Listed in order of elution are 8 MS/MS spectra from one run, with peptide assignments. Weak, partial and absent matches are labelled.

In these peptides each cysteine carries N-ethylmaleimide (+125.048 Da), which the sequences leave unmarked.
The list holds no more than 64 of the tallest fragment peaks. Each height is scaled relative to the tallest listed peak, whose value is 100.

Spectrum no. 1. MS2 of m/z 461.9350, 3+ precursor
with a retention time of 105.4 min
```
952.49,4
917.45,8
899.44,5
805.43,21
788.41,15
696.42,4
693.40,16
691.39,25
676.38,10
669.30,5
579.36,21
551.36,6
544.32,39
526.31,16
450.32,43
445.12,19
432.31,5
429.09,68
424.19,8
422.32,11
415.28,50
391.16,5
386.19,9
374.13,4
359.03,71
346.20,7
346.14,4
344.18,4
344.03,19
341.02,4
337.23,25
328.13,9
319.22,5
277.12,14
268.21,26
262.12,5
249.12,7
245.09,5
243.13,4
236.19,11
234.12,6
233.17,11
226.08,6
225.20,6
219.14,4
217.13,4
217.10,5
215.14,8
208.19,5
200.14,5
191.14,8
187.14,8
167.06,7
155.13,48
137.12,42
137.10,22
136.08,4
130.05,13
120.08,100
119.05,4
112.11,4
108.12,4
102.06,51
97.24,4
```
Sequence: K(+8.01)VTLENFEFLK(+8.01) (99%)
Formula: C53[13C]12H102N10[15N]4O18; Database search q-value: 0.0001
Fragment matches:
```
952.49,4 b8-NH3
917.45,8 y7-NH3
899.44,5 unknown
805.43,21 y6
788.41,15 y6-NH3
696.42,4 unknown
693.40,16 b6
691.39,25 y5
676.38,10 b6-NH3
669.30,5 unknown
579.36,21 b5
551.36,6 a5
544.32,39 y4
526.31,16 y4-H2O
450.32,43 b4
445.12,19 unknown
432.31,5 b4-H2O
429.09,68 unknown
424.19,8 internal FEF
422.32,11 a4
415.28,50 y3
391.16,5 internal ENF
386.19,9 unknown
374.13,4 unknown
359.03,71 unknown
346.20,7 y5²⁺
346.14,4 unknown
344.18,4 internal TLE
344.03,19 unknown
341.02,4 unknown
337.23,25 b3
328.13,9 unknown
319.22,5 b3-H2O
277.12,14 internal FE
268.21,26 y2
262.12,5 internal NF
249.12,7 internal FE-CO
245.09,5 unknown
243.13,4 internal LE
236.19,11 b2
234.12,6 internal NF-CO
233.17,11 unknown
226.08,6 unknown
225.20,6 unknown
219.14,4 unknown
217.13,4 unknown
217.10,5 unknown
215.14,8 internal TL
208.19,5 a2
200.14,5 unknown
191.14,8 unknown
187.14,8 internal TL-CO
167.06,7 unknown
155.13,48 y1
137.12,42 y1-H2O
137.10,22 unknown
136.08,4 unknown
130.05,13 unknown
120.08,100 imm. F
119.05,4 unknown
112.11,4 unknown
108.12,4 unknown
102.06,51 imm. E
97.24,4 unknown
```

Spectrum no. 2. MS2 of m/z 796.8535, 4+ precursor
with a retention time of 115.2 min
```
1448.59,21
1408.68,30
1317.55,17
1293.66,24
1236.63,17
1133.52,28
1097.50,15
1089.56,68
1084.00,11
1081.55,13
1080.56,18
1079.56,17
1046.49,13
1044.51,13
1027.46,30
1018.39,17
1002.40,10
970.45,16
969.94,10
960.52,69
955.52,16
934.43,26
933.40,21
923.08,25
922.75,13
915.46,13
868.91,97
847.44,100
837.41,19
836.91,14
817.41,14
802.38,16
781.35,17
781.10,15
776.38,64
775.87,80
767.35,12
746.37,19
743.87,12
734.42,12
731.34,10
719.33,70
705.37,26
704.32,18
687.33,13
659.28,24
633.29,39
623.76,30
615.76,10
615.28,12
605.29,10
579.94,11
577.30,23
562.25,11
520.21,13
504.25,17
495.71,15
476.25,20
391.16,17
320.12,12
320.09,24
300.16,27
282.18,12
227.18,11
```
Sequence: DGM(+31.99)VTMHDVLDAMWLYENHKDESM(+15.99)LR (20%) or DGMVTM(+31.99)HDVLDAMWLYENHKDESM(+15.99)LR (15%)
Fragment matches for the first candidate:
```
1448.59,21 b13
1408.68,30 unknown
1317.55,17 b12
1293.66,24 unknown
1236.63,17 unknown
1133.52,28 unknown
1097.50,15 unknown
1089.56,68 unknown
1084.00,11 y17²⁺
1081.55,13 unknown
1080.56,18 unknown
1079.56,17 unknown
1046.49,13 unknown
1044.51,13 unknown
1027.46,30 y16²⁺
1018.39,17 b9
1002.40,10 unknown
970.45,16 y15²⁺ iso1
969.94,10 y15²⁺
960.52,69 unknown
955.52,16 unknown
934.43,26 y14²⁺
933.40,21 unknown
923.08,25 unknown
922.75,13 unknown
915.46,13 unknown
868.91,97 y13²⁺
847.44,100 unknown
837.41,19 y13-CH4SO²⁺ iso1
836.91,14 y13-CH4SO²⁺
817.41,14 unknown
802.38,16 unknown
781.35,17 unknown
781.10,15 unknown
776.38,64 unknown
775.87,80 y12²⁺
767.35,12 y12-NH3²⁺
746.37,19 unknown
743.87,12 y12-CH4SO²⁺
734.42,12 unknown
731.34,10 unknown
719.33,70 y11²⁺
705.37,26 unknown
704.32,18 unknown
687.33,13 y11-CH4SO²⁺
659.28,24 b12²⁺
633.29,39 unknown
623.76,30 b11²⁺
615.76,10 unknown
615.28,12 unknown
605.29,10 unknown
579.94,11 unknown
577.30,23 unknown
562.25,11 unknown
520.21,13 unknown
504.25,17 unknown
495.71,15 unknown
476.25,20 unknown
391.16,17 unknown
320.12,12 unknown
320.09,24 unknown
300.16,27 internal LDA
282.18,12 unknown
227.18,11 unknown
```

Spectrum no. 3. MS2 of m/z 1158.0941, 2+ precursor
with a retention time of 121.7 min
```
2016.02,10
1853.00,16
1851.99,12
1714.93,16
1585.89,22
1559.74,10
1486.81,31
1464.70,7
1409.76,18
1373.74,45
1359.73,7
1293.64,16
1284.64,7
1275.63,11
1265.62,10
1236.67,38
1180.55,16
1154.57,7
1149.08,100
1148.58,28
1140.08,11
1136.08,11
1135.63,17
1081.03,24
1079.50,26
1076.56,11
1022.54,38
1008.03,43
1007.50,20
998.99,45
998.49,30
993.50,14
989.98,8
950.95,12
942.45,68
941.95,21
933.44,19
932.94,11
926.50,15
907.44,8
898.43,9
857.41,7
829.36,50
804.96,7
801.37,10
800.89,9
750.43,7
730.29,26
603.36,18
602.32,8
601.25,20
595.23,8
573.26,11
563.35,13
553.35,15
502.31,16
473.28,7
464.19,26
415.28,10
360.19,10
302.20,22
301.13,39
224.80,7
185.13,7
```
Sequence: YHYHEVLHTIGNTFTSIFK(+8.01) (99%)
Formula: C103[13C]6H155N25[15N]2O29; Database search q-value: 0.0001
Fragment matches:
```
2016.02,10 unknown
1853.00,16 y16 iso1
1851.99,12 y16
1714.93,16 y15
1585.89,22 y14
1559.74,10 unknown
1486.81,31 y13
1464.70,7 b12
1409.76,18 unknown
1373.74,45 y12
1359.73,7 unknown
1293.64,16 b10
1284.64,7 unknown
1275.63,11 b10-H2O
1265.62,10 unknown
1236.67,38 y11
1180.55,16 b9
1154.57,7 unknown
1149.08,100 prec-H2O²⁺
1148.58,28 unknown
1140.08,11 unknown
1136.08,11 unknown
1135.63,17 y10
1081.03,24 b18²⁺
1079.50,26 b8
1076.56,11 y18²⁺
1022.54,38 y9
1008.03,43 y17²⁺
1007.50,20 b17²⁺
998.99,45 b17-H2O²⁺ iso1
998.49,30 b17-H2O²⁺
993.50,14 unknown
989.98,8 unknown
950.95,12 b16²⁺
942.45,68 b7
941.95,21 b16-H2O²⁺
933.44,19 unknown
932.94,11 unknown
926.50,15 y16²⁺
907.44,8 b15²⁺
898.43,9 b15-H2O²⁺
857.41,7 unknown
829.36,50 b6
804.96,7 unknown
801.37,10 a6
800.89,9 unknown
750.43,7 y6
730.29,26 b5
603.36,18 y5
602.32,8 unknown
601.25,20 b4
595.23,8 unknown
573.26,11 a4
563.35,13 unknown
553.35,15 unknown
502.31,16 y4
473.28,7 unknown
464.19,26 b3
415.28,10 y3
360.19,10 unknown
302.20,22 y2
301.13,39 b2
224.80,7 unknown
185.13,7 unknown
```

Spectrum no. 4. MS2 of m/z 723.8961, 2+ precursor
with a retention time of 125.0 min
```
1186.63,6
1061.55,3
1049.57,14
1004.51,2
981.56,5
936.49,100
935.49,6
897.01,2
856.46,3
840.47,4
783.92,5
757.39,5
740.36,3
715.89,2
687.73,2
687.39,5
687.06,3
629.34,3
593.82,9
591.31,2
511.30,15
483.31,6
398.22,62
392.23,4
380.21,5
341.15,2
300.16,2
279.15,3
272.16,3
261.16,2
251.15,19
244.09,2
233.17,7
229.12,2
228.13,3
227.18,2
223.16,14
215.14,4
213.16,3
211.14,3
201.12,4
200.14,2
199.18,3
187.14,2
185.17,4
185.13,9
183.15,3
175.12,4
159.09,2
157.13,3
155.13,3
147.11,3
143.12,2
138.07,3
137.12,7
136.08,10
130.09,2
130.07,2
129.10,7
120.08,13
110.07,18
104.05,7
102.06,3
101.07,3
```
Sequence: FIHIPLICAER(+10.01) (65%)
Fragment matches:
```
1186.63,6 y9
1061.55,3 unknown
1049.57,14 y8
1004.51,2 unknown
981.56,5 unknown
936.49,100 y7
935.49,6 unknown
897.01,2 unknown
856.46,3 unknown
840.47,4 unknown
783.92,5 unknown
757.39,5 unknown
740.36,3 unknown
715.89,2 unknown
687.73,2 unknown
687.39,5 unknown
687.06,3 unknown
629.34,3 unknown
593.82,9 y9²⁺
591.31,2 unknown
511.30,15 b4
483.31,6 a4
398.22,62 b3
392.23,4 unknown
380.21,5 b3-H2O
341.15,2 unknown
300.16,2 unknown
279.15,3 unknown
272.16,3 unknown
261.16,2 b2
251.15,19 internal IH
244.09,2 unknown
233.17,7 a2
229.12,2 unknown
228.13,3 unknown
227.18,2 internal LI
223.16,14 internal IH-CO
215.14,4 unknown
213.16,3 unknown
211.14,3 internal IP
201.12,4 unknown
200.14,2 unknown
199.18,3 internal LI-CO
187.14,2 unknown
185.17,4 unknown
185.13,9 y1
183.15,3 internal IP-CO
175.12,4 unknown
159.09,2 unknown
157.13,3 unknown
155.13,3 unknown
147.11,3 unknown
143.12,2 unknown
138.07,3 unknown
137.12,7 unknown
136.08,10 unknown
130.09,2 unknown
130.07,2 unknown
129.10,7 unknown
120.08,13 imm. F
110.07,18 imm. H
104.05,7 unknown
102.06,3 imm. E
101.07,3 unknown
```

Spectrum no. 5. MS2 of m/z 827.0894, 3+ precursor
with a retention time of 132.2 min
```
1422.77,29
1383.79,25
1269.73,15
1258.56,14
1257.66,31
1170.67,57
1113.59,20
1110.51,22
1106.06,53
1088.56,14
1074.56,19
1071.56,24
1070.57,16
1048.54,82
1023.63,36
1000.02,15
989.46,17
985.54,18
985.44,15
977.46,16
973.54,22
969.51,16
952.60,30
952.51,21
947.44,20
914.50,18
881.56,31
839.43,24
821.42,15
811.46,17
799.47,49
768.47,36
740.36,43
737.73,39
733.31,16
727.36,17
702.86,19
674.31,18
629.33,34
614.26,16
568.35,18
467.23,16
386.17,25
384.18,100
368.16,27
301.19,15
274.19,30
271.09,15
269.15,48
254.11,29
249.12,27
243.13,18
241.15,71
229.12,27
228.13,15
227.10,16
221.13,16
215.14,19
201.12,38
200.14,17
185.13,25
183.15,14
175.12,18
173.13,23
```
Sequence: (+26.02)-LEDPDFDAKPM(+15.99)ILLVGQYSTGK (40%)
Fragment matches:
```
1422.77,29 y13
1383.79,25 unknown
1269.73,15 unknown
1258.56,14 unknown
1257.66,31 unknown
1170.67,57 unknown
1113.59,20 unknown
1110.51,22 unknown
1106.06,53 y20²⁺
1088.56,14 unknown
1074.56,19 unknown
1071.56,24 unknown
1070.57,16 unknown
1048.54,82 y19²⁺
1023.63,36 unknown
1000.02,15 y18²⁺
989.46,17 unknown
985.54,18 unknown
985.44,15 unknown
977.46,16 unknown
973.54,22 unknown
969.51,16 unknown
952.60,30 unknown
952.51,21 y9
947.44,20 unknown
914.50,18 unknown
881.56,31 unknown
839.43,24 y8
821.42,15 prec-NH3³⁺
811.46,17 y15²⁺
799.47,49 unknown
768.47,36 unknown
740.36,43 y7
737.73,39 unknown
733.31,16 unknown
727.36,17 unknown
702.86,19 unknown
674.31,18 internal PDFDAK
629.33,34 unknown
614.26,16 unknown
568.35,18 unknown
467.23,16 unknown
386.17,25 unknown
384.18,100 b3
368.16,27 unknown
301.19,15 unknown
274.19,30 unknown
271.09,15 unknown
269.15,48 b2
254.11,29 unknown
249.12,27 unknown
243.13,18 unknown
241.15,71 a2
229.12,27 unknown
228.13,15 unknown
227.10,16 unknown
221.13,16 unknown
215.14,19 unknown
201.12,38 unknown
200.14,17 unknown
185.13,25 unknown
183.15,14 unknown
175.12,18 unknown
173.13,23 unknown
```

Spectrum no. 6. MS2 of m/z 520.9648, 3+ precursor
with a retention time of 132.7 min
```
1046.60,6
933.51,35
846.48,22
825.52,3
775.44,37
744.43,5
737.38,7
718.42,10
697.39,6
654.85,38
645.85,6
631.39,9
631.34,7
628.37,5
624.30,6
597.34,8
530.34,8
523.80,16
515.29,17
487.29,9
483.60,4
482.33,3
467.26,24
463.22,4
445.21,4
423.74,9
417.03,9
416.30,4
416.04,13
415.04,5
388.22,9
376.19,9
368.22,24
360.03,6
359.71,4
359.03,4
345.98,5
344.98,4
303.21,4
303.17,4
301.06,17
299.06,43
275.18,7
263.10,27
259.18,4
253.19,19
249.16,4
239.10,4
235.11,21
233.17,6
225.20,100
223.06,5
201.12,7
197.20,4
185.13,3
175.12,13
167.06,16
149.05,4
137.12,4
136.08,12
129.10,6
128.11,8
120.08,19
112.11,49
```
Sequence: (+26.02)-LIDFLSAGSTNLKR (80%)
Fragment matches:
```
1046.60,6 y10
933.51,35 y9
846.48,22 y8
825.52,3 unknown
775.44,37 y7
744.43,5 unknown
737.38,7 unknown
718.42,10 y6
697.39,6 b6-H2O
654.85,38 y12²⁺
645.85,6 y12-H2O²⁺
631.39,9 y5
631.34,7 unknown
628.37,5 b5
624.30,6 unknown
597.34,8 y11²⁺
530.34,8 y4
523.80,16 y10²⁺
515.29,17 b4
487.29,9 a4
483.60,4 unknown
482.33,3 unknown
467.26,24 y9²⁺
463.22,4 internal DFLS
445.21,4 unknown
423.74,9 y8²⁺
417.03,9 unknown
416.30,4 y3
416.04,13 unknown
415.04,5 unknown
388.22,9 y7²⁺
376.19,9 internal IDF
368.22,24 b3
360.03,6 unknown
359.71,4 y6²⁺
359.03,4 unknown
345.98,5 unknown
344.98,4 unknown
303.21,4 y2
303.17,4 unknown
301.06,17 unknown
299.06,43 unknown
275.18,7 unknown
263.10,27 internal DF
259.18,4 unknown
253.19,19 b2
249.16,4 unknown
239.10,4 unknown
235.11,21 internal DF-CO
233.17,6 unknown
225.20,100 a2
223.06,5 unknown
201.12,7 internal LS
197.20,4 unknown
185.13,3 unknown
175.12,13 y1
167.06,16 unknown
149.05,4 unknown
137.12,4 unknown
136.08,12 unknown
129.10,6 unknown
128.11,8 unknown
120.08,19 imm. F
112.11,49 a1
```

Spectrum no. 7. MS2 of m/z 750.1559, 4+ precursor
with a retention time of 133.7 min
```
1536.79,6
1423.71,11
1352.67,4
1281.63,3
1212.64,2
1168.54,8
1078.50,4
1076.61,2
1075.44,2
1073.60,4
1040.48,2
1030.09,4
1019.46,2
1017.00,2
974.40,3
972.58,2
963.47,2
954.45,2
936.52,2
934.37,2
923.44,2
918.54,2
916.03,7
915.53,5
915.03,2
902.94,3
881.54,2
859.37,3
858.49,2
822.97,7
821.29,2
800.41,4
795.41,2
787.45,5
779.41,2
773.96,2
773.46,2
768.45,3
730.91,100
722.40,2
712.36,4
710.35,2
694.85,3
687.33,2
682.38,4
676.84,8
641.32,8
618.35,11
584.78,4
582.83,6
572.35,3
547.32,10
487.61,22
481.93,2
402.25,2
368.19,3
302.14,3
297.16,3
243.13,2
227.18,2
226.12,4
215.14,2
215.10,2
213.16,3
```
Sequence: DVFLCHSLQLAALPQAAPGGQQVRPVR as its M+1 isotope (90%)
Formula: C133H214N40O37S; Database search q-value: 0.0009
Fragment matches:
```
1536.79,6 b13
1423.71,11 b12
1352.67,4 b11
1281.63,3 b10
1212.64,2 unknown
1168.54,8 b9
1078.50,4 unknown
1076.61,2 y10-NH3
1075.44,2 unknown
1073.60,4 unknown
1040.48,2 b8
1030.09,4 unknown
1019.46,2 unknown
1017.00,2 unknown
974.40,3 unknown
972.58,2 unknown
963.47,2 unknown
954.45,2 unknown
936.52,2 unknown
934.37,2 unknown
923.44,2 unknown
918.54,2 unknown
916.03,7 y18²⁺ iso2
915.53,5 y18²⁺ iso1
915.03,2 y18²⁺
902.94,3 unknown
881.54,2 unknown
859.37,3 unknown
858.49,2 y17²⁺
822.97,7 y16²⁺
821.29,2 unknown
800.41,4 unknown
795.41,2 unknown
787.45,5 y15²⁺
779.41,2 unknown
773.96,2 unknown
773.46,2 unknown
768.45,3 unknown
730.91,100 y14²⁺
722.40,2 y14-NH3²⁺
712.36,4 b12²⁺
710.35,2 unknown
694.85,3 unknown
687.33,2 unknown
682.38,4 y13²⁺
676.84,8 b11²⁺
641.32,8 b10²⁺
618.35,11 y12²⁺
584.78,4 b9²⁺
582.83,6 y11²⁺
572.35,3 unknown
547.32,10 y10²⁺
487.61,22 y14³⁺
481.93,2 unknown
402.25,2 unknown
368.19,3 internal PQAA
302.14,3 unknown
297.16,3 internal PQA
243.13,2 unknown
227.18,2 unknown
226.12,4 internal PQ
215.14,2 unknown
215.10,2 b2
213.16,3 unknown
```

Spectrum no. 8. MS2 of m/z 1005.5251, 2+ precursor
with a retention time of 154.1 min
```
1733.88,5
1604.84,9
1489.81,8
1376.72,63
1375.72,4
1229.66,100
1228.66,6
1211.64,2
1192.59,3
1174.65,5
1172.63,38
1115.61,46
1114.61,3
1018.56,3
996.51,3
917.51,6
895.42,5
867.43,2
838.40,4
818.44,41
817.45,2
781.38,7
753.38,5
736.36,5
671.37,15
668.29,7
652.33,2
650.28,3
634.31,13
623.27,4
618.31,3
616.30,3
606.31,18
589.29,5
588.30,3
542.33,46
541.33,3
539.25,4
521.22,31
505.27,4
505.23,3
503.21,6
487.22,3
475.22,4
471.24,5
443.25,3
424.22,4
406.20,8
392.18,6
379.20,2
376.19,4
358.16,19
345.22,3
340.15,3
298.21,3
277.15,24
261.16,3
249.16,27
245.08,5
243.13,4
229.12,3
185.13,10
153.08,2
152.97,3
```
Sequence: YLEDLFGGPTVFEPFLR(+10.01) (90%)
Formula: C91[13C]6H138N16[15N]4O26; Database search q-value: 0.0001
Fragment matches:
```
1733.88,5 y15
1604.84,9 y14
1489.81,8 y13
1376.72,63 y12
1375.72,4 unknown
1229.66,100 y11
1228.66,6 unknown
1211.64,2 y11-H2O
1192.59,3 b11
1174.65,5 unknown
1172.63,38 y10
1115.61,46 y9
1114.61,3 unknown
1018.56,3 y8
996.51,3 prec-H2O²⁺
917.51,6 y7
895.42,5 b8
867.43,2 a8
838.40,4 b7
818.44,41 y6
817.45,2 unknown
781.38,7 b6
753.38,5 a6
736.36,5 unknown
671.37,15 y5
668.29,7 unknown
652.33,2 unknown
650.28,3 unknown
634.31,13 b5
623.27,4 unknown
618.31,3 unknown
616.30,3 b5-H2O
606.31,18 a5
589.29,5 unknown
588.30,3 unknown
542.33,46 y4
541.33,3 unknown
539.25,4 unknown
521.22,31 b4
505.27,4 unknown
505.23,3 internal EDLF
503.21,6 b4-H2O
487.22,3 unknown
475.22,4 unknown
471.24,5 internal LEDL
443.25,3 unknown
424.22,4 unknown
406.20,8 b3
392.18,6 unknown
379.20,2 unknown
376.19,4 internal DLF
358.16,19 internal LED
345.22,3 unknown
340.15,3 internal LED-H2O
298.21,3 y2
277.15,24 b2
261.16,3 internal LF
249.16,27 a2
245.08,5 internal ED
243.13,4 internal LE
229.12,3 internal DL
185.13,10 y1
153.08,2 unknown
152.97,3 unknown
```

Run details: The sample material stems from Drosophila melanogaster. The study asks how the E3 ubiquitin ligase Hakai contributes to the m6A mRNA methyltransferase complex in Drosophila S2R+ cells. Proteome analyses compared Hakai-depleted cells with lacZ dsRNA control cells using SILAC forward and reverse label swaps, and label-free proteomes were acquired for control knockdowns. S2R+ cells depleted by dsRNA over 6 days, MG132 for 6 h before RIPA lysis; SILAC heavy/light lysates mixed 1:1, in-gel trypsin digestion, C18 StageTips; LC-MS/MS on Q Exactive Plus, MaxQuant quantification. Conditions of this sample: strain: S2R+; material: cells; silac mix: Hakai knockdown (heavy) vs lacZ control knockdown (light), forward. Digestion was done with trypsin. MS/MS on Q Exactive Plus, fragmentation by HCD.